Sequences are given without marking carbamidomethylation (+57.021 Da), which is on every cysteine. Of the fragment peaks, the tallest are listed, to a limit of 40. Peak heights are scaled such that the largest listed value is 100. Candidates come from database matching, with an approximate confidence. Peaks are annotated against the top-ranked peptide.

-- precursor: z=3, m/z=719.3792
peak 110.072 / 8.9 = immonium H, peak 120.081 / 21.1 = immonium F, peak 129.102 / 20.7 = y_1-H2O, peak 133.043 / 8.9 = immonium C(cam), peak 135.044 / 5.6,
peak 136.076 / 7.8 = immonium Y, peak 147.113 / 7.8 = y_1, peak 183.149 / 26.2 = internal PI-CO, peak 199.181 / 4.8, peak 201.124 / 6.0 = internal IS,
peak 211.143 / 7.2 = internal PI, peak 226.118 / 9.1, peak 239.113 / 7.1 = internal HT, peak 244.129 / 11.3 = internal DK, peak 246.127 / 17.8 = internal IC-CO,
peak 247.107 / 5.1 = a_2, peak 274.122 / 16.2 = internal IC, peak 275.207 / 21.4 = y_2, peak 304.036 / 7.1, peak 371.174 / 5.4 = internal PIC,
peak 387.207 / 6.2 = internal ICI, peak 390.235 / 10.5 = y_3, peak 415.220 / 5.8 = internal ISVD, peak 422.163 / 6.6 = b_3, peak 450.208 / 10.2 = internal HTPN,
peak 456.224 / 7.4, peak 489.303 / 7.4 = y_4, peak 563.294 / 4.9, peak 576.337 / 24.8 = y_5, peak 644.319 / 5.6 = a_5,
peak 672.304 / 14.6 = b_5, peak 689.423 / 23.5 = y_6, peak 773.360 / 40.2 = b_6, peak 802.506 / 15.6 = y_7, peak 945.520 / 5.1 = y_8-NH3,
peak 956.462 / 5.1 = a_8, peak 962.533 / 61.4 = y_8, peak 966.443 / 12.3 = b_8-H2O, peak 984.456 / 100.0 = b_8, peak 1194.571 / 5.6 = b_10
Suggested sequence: [Gln->pyro-Glu]-QYFIHTPNPICIISVDKK
Chance of being right: 0.99
Precursor mass error: +1.0 ppm; Matched intensity: 94%; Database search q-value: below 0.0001; Protein match: 3-octaprenyl-4-hydroxybenzoate decarboxylase (yigC, A0AAI8MNU3); Residues: 483-500; Taxon: Helicobacter cinaedi

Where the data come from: Sample origin: Helicobacter cinaedi CCUG 18818 = ATCC BAA-847. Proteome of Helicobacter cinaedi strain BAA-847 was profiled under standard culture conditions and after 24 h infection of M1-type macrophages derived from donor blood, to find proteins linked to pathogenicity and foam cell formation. The sample: strain: ATCC BAA-847. The peptides come from proteins digested with trypsin. Mass spectrometer: Q Exactive HF.